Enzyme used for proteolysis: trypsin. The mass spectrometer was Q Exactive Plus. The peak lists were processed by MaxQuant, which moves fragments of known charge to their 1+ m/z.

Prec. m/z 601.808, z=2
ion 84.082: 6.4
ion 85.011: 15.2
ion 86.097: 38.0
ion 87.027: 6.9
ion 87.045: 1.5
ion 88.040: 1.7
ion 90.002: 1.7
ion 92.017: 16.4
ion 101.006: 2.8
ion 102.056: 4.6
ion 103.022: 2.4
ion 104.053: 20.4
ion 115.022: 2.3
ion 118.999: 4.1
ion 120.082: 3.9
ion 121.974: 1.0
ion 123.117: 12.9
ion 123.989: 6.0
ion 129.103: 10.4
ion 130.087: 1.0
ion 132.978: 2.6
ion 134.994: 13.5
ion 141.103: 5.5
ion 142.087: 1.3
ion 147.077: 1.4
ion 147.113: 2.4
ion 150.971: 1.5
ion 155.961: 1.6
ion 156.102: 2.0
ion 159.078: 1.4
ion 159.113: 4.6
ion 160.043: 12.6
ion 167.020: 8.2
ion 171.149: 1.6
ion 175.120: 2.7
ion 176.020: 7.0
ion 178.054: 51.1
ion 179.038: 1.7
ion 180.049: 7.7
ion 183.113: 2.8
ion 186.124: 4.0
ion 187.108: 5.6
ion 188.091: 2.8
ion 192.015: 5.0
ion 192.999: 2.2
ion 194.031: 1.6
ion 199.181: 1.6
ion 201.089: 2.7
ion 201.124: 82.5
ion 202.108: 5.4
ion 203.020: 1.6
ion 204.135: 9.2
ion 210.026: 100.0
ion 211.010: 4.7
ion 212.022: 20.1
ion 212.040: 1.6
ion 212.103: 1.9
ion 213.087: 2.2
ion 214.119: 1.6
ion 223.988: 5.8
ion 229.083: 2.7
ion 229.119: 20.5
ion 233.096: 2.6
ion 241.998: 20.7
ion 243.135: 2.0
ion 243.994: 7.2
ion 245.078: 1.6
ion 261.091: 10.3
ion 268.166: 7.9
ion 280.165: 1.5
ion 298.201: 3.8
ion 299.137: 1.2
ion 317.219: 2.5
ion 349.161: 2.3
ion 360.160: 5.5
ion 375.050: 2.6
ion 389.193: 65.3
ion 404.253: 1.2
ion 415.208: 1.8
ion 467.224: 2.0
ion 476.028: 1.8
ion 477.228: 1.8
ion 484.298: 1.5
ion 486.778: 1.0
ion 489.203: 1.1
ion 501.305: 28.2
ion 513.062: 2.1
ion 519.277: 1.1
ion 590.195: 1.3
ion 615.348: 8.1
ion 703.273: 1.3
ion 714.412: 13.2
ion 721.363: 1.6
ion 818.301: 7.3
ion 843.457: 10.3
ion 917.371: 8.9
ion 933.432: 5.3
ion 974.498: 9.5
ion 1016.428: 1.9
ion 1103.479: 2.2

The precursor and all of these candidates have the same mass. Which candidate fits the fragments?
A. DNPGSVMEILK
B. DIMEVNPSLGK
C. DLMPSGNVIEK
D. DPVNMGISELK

Best fit: B
Matching the b and y ions to the spectrum gives 1 for A, 12 for B, 5 for C and 2 for D.

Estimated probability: 99%
Peak annotations: 147.11 [y1 +K], 204.14 [y2 +G], 317.22 [y3 +L], 404.25 [y4 +S], 501.31 [y5 +P], 615.35 [y6 +N], 714.41 [y7 +V], 843.46 [y8 +E], 974.50 [y9 +M], 229.12 [b2 +DI], 360.16 [b3 +M], 489.20 [b4 +E], 129.10 [y1-H2O], 130.09 [y1-NH3], 186.12 [y2-H2O], 187.11 [y2-NH3], 88.04 [a1], 201.12 [a2], 299.14 [NPS internal], 84.08 [immonium K-NH3], 86.10 [immonium L/I], 102.06 [immonium E], 104.05 [immonium M]